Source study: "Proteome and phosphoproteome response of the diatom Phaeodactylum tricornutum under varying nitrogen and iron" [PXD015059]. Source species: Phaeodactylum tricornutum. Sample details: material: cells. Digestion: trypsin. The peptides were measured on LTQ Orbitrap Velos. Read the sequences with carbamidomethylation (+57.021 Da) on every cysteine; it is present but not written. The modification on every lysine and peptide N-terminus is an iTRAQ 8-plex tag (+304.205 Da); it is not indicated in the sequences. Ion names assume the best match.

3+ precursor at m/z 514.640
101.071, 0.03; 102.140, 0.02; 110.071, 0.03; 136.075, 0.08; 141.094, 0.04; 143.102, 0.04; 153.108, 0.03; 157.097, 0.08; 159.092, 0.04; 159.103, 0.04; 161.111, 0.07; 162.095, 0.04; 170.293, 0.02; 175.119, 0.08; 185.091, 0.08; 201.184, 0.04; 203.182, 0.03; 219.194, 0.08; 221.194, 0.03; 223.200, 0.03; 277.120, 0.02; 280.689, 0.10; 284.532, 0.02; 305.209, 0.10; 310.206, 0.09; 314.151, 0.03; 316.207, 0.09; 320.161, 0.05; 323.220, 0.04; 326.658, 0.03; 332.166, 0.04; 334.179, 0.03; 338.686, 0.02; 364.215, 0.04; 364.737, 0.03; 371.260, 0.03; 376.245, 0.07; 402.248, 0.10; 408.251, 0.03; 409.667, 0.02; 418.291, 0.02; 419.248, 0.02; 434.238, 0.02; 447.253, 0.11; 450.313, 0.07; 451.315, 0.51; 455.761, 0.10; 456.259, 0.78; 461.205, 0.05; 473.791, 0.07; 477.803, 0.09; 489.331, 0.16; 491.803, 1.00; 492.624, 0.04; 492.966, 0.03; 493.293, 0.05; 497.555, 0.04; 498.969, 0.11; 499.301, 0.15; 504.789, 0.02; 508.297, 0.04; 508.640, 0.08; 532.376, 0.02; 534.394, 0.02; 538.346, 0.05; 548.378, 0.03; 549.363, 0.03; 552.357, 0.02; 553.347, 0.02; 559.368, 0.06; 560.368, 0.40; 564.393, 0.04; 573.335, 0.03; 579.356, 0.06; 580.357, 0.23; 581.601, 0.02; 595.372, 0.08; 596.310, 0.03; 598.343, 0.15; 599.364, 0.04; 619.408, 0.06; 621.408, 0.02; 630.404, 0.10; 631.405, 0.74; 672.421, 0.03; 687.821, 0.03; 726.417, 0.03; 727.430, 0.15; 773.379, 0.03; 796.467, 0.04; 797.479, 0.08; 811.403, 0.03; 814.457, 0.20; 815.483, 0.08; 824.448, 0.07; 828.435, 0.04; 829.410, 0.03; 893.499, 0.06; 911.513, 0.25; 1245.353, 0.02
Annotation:
y_1 +K	451.32
y_2 +E	580.36
y_3 +F	727.43
y_3++	364.22
y_4 +S	814.46
y_5 +P	911.51
y_5++	456.26
b_1 +A	376.25
b_2 +L	489.33
b_3 +A	560.37
b_4 +A	631.41
b_6 +PS	815.48
y_5-H2O	893.50
y_5-H2O++	447.25
b_6-H2O	797.48
a_3	532.38
p-H2O+++	508.64
int PS-CO	157.10
int PS	185.09
tag ion	305.21
Top hit: ALAAPSFEK 99%
Modified residues: only the fixed ones | Formula: C57[13C]14H116N16[15N]2O19 | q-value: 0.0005 | Organism: Phaeodactylum tricornutum | Neutral mass: 1540.898 Da | Order not shown by the fragments: none